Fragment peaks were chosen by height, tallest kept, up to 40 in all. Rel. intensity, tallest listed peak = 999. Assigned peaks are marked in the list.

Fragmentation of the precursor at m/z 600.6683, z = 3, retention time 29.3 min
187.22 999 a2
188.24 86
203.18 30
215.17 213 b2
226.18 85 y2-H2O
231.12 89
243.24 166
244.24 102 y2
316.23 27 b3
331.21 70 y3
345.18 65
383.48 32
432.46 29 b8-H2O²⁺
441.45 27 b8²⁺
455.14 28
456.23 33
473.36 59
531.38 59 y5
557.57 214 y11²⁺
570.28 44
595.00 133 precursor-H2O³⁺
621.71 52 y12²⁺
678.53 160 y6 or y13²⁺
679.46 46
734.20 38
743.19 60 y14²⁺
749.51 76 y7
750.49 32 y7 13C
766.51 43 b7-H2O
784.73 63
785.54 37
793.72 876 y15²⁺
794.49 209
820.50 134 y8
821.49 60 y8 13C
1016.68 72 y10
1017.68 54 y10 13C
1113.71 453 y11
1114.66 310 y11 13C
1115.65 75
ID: TITENKPPVAAFTVSPK 0.99
Modifications: none | Formula: C82H134N20O25 | Error: +0.1 ppm | Matched intensity: 80% | Backbone bonds with an ion: 11 of 16 | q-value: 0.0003 | Protein match: cellulase (Ccel_0429, B8I5Z5) | Neutral mass: 1798.983 Da | Order not shown by the fragments: T1-I2, E4-N5, A11-F12, T13-V14, P16-K17

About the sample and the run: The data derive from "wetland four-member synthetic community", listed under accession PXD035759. Sample conditions: organism: Ruminiclostridium cellulolyticum + Desulfovibrio vulgaris + Methanospirillum hungatei + Methanosaeta concilii; strain: H10 + Hildenborough + JF-1 + GP6; material: cells (quad-culture cell pellet); medium: modified VM medium with 10 g/L cellulose. Proteolysis was carried out with trypsin. Instrument and fragmentation method: LTQ Orbitrap Elite, HCD. Fragment masses are of low resolution, good to about 0.5 m/z.